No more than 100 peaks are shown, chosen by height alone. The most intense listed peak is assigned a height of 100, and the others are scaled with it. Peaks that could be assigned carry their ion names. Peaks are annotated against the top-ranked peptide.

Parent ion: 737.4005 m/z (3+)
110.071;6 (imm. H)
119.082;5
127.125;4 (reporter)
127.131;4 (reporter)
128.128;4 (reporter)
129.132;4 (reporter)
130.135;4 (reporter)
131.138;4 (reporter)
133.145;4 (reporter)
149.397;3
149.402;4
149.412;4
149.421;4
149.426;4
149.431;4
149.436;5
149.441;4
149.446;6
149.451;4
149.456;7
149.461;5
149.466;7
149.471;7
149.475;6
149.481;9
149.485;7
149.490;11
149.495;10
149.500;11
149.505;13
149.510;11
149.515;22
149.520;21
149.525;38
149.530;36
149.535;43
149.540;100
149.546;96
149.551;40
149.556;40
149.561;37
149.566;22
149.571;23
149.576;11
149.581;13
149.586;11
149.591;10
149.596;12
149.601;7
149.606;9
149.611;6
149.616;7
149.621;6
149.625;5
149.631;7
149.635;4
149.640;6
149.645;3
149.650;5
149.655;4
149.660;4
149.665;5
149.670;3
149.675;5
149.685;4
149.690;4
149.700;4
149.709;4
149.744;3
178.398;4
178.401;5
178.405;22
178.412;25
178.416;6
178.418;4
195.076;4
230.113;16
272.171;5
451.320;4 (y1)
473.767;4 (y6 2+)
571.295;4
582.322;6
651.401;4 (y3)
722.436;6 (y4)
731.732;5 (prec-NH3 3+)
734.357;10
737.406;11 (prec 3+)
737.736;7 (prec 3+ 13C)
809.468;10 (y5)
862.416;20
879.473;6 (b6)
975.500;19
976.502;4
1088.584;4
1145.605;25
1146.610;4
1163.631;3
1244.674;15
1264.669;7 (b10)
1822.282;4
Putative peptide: (tmtpro)-TTSLGDSLNAHSAAEK(tmtpro)
ID confidence: 0.90
Modifications: a TMTpro tag on the N-terminus and a TMTpro tag on K16
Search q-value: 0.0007
Taxon: Homo sapiens
Observed mass: 2209.180 Da
Order not shown by the fragments: T1-D6, S7-A10, A14-E15

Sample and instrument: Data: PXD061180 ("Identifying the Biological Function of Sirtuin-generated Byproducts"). The biological material was derived from Homo sapiens. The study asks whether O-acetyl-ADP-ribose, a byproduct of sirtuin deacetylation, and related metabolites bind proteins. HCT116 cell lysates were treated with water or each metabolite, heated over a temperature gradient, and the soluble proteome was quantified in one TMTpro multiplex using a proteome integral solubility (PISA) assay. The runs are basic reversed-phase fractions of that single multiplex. Enzyme used for proteolysis: trypsin. The spectra come from Orbitrap Fusion Lumos, and fragmentation was by HCD.